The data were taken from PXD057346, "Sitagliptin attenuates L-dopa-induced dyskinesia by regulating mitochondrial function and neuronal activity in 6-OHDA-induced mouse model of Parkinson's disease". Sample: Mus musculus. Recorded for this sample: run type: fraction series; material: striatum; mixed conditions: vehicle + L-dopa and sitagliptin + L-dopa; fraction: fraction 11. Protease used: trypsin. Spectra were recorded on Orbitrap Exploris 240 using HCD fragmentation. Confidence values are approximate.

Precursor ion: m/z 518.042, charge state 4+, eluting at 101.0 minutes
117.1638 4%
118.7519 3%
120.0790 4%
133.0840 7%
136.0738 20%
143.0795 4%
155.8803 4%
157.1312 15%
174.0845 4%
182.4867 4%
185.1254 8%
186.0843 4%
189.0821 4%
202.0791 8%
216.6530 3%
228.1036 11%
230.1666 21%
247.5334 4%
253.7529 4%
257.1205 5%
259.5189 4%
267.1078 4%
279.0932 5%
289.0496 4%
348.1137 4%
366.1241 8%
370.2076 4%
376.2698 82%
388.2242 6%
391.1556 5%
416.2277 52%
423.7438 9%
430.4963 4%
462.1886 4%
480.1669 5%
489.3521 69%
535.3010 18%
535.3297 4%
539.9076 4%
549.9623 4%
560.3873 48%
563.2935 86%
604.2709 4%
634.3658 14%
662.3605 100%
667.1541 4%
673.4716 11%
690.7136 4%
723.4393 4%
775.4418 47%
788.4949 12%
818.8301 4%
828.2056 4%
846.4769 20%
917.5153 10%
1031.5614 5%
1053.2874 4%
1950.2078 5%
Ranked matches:
1. (tmt)-ADFVLAANSYDLAIK(tmt) [99%]
Modified residues: a TMT 6/10/11-plex tag on the N-terminus and a TMT 6/10/11-plex tag on K15; Elemental formula: C90[13C]8H155N19[15N]2O27; Theoretical neutral mass: 2068.1610 Da; Share of listed intensity explained: 84%; Bonds covered: 12 of 14; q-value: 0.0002; Taxon: Mus musculus
Peaks accounted for: y1+ (376.2698), y2+ (489.3521), y3+ (560.3873), y4+ (673.4716), y5+ (788.4949), b2+ (416.2277), b3+ (563.2935), b4+ (662.3605), b5+ (775.4418), b6+ (846.4769), b7+ (917.5153), b8+ (1031.5614), a3+ (535.3010), a4+ (634.3658), AA internal (143.0795), LA-CO internal (157.1312), NS-CO internal (174.0845), LA internal (185.1254), AN internal (186.0843), NS internal (202.0791), AAN internal (257.1205), YD internal (279.0932), SYD-H2O internal (348.1137), SYD internal (366.1241), NSYD internal (480.1669), immonium F (120.0790), immonium Y (136.0738), cleaved tag (230.1666)